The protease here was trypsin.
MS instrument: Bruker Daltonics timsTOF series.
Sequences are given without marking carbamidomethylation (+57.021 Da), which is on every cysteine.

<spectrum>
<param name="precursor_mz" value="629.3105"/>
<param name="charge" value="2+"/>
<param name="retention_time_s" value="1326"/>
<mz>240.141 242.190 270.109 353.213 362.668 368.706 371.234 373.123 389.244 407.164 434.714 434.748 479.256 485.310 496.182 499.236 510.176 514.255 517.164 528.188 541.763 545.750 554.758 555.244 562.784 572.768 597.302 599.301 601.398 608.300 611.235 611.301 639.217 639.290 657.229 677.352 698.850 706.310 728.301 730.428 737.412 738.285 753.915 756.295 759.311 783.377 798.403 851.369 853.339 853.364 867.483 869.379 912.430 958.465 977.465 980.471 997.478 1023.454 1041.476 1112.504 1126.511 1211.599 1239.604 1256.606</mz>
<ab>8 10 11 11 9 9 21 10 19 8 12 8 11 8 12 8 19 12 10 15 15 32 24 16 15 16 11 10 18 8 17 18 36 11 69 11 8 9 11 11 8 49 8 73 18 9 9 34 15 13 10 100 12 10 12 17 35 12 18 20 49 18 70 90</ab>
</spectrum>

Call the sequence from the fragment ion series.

Neutral precursor mass: 1256.606 Da, from m/z 629.3105 at charge 2+.

y ions, from the C-terminus, starting at water plus a proton (19.018):
y ion 389.244: +370.226 = a gap, left open
y ion 601.398: +212.154 = a mass that would fit L/I + V
y ion 730.428: +129.030 = E
y ion 867.483: +137.055 = H
Remainder from the last y ion to MH+: 390.13 = a gap, left open

Take a proton (1.007) as the start and read the b series from the N-terminus:
b ion 528.188: +527.181 = a gap, left open
b ion 657.229: +129.041 = E
b ion 756.295: +99.066 = V
b ion 869.379: +113.084 = L/I
b ion 997.478: +128.099 = K
b ion 1126.511: +129.033 = E
Mass difference, last b ion to MH+ minus H2O: 113.09 = L/I

Partial sequence: [390.13 Da]HEVLKEL. L stands for leucine or isoleucine, which have the same mass.

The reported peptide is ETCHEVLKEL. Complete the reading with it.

390.13 = ETC[Carbamidomethyl] (calculated 390.121)
Calculated mass 1256.607 Da; observed 1256.606 Da.

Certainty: very strong
Fragment annotation: y3 (389.244); y5 (601.398); y6 (730.428); y7 (867.483); b4 (528.188); b5 (657.229); b6 (756.295); b7 (869.379); b8 (997.478); b8 2+ (499.236); b9 (1126.511); y3-H2O (371.234); b3-H2O (373.123); b4-H2O (510.176); b5-H2O (639.217); b6-H2O (738.285); b7-H2O (851.369); b9-H2O 2+ (554.758); b9-NH3 2+ (555.244); a6 (728.301); int. HEVL (479.256)